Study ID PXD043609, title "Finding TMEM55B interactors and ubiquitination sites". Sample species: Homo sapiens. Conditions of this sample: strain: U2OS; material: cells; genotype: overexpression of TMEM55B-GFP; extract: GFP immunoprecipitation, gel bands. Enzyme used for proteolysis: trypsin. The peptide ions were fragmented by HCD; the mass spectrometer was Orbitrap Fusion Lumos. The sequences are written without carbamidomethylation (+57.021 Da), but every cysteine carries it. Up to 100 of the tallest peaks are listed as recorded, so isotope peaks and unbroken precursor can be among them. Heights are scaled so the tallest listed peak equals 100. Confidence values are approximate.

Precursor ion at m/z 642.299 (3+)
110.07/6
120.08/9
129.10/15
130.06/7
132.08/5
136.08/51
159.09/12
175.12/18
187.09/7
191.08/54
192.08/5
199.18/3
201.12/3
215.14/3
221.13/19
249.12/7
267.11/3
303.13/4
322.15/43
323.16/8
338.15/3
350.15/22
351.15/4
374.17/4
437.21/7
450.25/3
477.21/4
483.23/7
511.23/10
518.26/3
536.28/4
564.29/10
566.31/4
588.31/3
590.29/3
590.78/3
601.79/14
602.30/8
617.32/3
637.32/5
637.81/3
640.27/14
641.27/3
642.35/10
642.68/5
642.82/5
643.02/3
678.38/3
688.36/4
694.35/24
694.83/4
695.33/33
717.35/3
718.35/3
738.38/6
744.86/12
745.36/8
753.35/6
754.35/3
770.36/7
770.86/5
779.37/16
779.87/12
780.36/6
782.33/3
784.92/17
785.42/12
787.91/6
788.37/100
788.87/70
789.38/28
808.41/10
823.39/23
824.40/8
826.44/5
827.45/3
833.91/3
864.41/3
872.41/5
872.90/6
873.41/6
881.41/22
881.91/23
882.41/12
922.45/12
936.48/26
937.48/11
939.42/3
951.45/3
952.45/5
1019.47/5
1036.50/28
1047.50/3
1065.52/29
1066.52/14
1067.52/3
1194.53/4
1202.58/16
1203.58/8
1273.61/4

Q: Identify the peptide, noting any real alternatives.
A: YWSTNAHEIEGTVFDR
Confidence: 99%
Other candidates: n/a

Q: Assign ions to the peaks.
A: 175.12 = y1, 437.21 = y3, 536.28 = y4, 694.35 = y6, 823.39 = y7, 936.48 = y8, 1065.52 = y9, 1202.58 = y10, 601.79 = y10²⁺, 1273.61 = y11, 744.86 = y13²⁺, 788.37 = y14²⁺, 881.41 = y15²⁺, 350.15 = b2, 1047.50 = y9-H2O, 779.37 = y14-H2O²⁺, 872.41 = y15-H2O²⁺, 872.90 = y15-NH3²⁺, 322.15 = a2, 201.12 = TV internal, 267.11 = HE internal, 303.13 = STN internal, 338.15 = AHE internal, 374.17 = STNA internal, 110.07 = imm. H, 120.08 = imm. F, 136.08 = imm. Y, 159.09 = imm. W, 323.16 = a2 13C, 351.15 = b2 13C, 602.30 = y10²⁺ 13C, 745.36 = y13²⁺ 13C, 779.87 = y14-H2O²⁺ 13C, 780.36 = y14-H2O²⁺ 13C2, 788.87 = y14²⁺ 13C, 789.38 = y14²⁺ 13C2, 824.40 = y7 13C, 873.41 = y15-NH3²⁺ 13C, 881.91 = y15²⁺ 13C, 882.41 = y15²⁺ 13C2, 937.48 = y8 13C, 1066.52 = y9 13C, 1067.52 = y9 13C2, 1203.58 = y10 13C